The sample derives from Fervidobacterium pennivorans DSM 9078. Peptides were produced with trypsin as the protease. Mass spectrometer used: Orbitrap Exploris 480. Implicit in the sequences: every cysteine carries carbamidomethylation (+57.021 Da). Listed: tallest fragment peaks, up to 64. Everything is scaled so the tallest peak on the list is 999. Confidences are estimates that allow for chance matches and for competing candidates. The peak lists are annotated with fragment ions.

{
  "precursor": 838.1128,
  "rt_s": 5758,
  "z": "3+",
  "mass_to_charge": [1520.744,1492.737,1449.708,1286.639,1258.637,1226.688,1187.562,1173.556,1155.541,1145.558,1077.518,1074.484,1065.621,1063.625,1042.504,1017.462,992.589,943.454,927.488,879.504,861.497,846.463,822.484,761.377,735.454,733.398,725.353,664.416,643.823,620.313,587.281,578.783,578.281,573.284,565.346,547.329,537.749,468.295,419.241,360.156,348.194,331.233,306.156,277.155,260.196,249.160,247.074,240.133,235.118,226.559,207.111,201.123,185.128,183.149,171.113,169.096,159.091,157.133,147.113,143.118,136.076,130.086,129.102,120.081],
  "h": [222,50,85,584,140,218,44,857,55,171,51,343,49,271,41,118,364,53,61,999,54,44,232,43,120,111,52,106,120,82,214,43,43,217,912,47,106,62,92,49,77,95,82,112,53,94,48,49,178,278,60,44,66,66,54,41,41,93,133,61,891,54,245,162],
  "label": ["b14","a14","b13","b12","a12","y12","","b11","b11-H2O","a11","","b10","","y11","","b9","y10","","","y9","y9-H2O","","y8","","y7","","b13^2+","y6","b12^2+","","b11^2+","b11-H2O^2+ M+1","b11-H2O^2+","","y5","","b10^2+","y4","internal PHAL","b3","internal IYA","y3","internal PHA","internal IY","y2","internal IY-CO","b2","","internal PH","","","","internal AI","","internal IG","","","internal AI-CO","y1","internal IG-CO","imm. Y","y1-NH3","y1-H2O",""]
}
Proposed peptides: {"MDILRDGTDGVIYAIGSAVPHALK": "99%"}
Calculated monoisotopic mass: 2511.3155 Da | Mass error: +0.4 ppm | Share of listed intensity explained: 85% | Source protein: Transketolase (Ferpe_1960, H9UER5) | Precursor neutral mass: 2511.317 Da | Residues the ladder does not order: M1-D2, L4-D9